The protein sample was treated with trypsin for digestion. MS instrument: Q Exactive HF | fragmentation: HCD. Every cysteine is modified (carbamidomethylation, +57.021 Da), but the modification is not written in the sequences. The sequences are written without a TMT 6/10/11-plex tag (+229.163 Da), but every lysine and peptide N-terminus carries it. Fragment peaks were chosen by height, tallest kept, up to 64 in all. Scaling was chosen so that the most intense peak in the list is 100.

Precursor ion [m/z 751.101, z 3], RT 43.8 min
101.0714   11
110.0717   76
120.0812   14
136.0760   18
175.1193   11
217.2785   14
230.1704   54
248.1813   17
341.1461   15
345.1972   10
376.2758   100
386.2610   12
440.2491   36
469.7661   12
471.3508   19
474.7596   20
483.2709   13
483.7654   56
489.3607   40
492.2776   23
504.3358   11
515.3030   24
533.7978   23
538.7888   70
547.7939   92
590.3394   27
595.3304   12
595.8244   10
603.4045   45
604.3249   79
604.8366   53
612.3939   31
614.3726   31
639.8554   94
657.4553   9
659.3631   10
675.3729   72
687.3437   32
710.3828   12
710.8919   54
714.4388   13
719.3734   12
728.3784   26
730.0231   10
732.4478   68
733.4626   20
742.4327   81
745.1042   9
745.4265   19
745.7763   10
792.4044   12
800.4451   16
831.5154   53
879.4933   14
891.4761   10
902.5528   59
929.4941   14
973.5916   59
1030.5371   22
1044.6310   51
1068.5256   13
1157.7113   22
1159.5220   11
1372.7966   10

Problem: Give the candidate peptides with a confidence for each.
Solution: DAVVQHSQLAAAVENLK
Certainty: firm, 99%

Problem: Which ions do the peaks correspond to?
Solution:
imm. Q 101.0714
imm. H 110.0717
whole tag 230.1704
b_1 345.1972
y_1 376.2758
b_6^2+ 440.2491
y_2-H2O 471.3508
b_7-H2O^2+ 474.7596
b_7^2+ 483.7654
y_2 489.3607
b_3 515.3030
b_8-H2O^2+ 538.7888
b_8^2+ 547.7939
b_9-H2O^2+ 595.3304
b_9-NH3^2+ 595.8244
y_3 603.4045
b_4 614.3726
b_10^2+ 639.8554
b_11^2+ 675.3729
b_12^2+ 710.8919
y_4-H2O 714.4388
y_4 732.4478
b_5 742.4327
precursor-NH3^3+ 745.4265
y_5 831.5154
b_6 879.4933
y_6 902.5528
y_7 973.5916
y_8 1044.6310
y_9 1157.7113
y_11 1372.7966

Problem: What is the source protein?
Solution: Exocyst complex component 3 (Exoc3, Q62825), residues 111 to 127.

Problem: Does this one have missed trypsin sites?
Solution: No.

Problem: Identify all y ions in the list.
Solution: y1, y2, y3, y4, y5, y6, y7, y8, y9 and y11.

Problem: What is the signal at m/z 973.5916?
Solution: At m/z 973.5916: y_7, corresponding to the last 7 residues (AAVENLK), charge 1+.